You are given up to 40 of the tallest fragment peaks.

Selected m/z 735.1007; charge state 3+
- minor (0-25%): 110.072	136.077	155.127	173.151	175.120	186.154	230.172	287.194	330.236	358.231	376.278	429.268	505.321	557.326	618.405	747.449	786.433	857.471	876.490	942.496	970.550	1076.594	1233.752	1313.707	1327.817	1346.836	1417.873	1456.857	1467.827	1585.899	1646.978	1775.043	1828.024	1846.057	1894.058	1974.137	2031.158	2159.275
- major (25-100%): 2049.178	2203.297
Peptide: [+229.1629]-GAAQGTAALK[+229.1629]EEIEK[+229.1629]
Certainty: 99%
Mods: a TMT 6/10/11-plex tag on the N-terminus, a TMT 6/10/11-plex tag on K10 and a TMT 6/10/11-plex tag on K15
Chemical formula: C88[13C]12H170N21[15N]3O30
Error: -1.2 ppm
Share of listed intensity explained: 65%
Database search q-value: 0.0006
From protein: Chaperone protein ClpB (clpB1, Q0K9H5)
Residues: 466-480
Measured neutral mass: 2202.280 Da
Order not shown by the fragments: G5-A7
Labelled peaks:
m/z 2203.297: p
m/z 230.172: whole tag
m/z 376.278: y_1
m/z 1456.857: b_11
m/z 1585.899: b_12
m/z 857.471: b_8
m/z 1327.817: b_10
m/z 1646.978: y_11
m/z 1828.024: b_14
m/z 358.231: b_2
m/z 876.490: y_5
m/z 557.326: b_4
m/z 618.405: y_3
m/z 1233.752: y_6
m/z 505.321: y_2
m/z 429.268: b_3
m/z 747.449: y_4
m/z 287.194: b_1
m/z 1417.873: y_8
m/z 786.433: b_7
m/z 1775.043: y_12
m/z 1346.836: y_7
m/z 330.236: a_2
m/z 970.550: b_9

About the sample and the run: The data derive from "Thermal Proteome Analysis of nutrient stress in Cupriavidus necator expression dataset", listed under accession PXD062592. Material from Cupriavidus necator H16 was analysed. Sample conditions: strain: H16; material: cells. The proteins underwent trypsin digestion. Spectra from Q Exactive. Where isotope peaks gave a fragment's charge, it was converted to its singly charged m/z.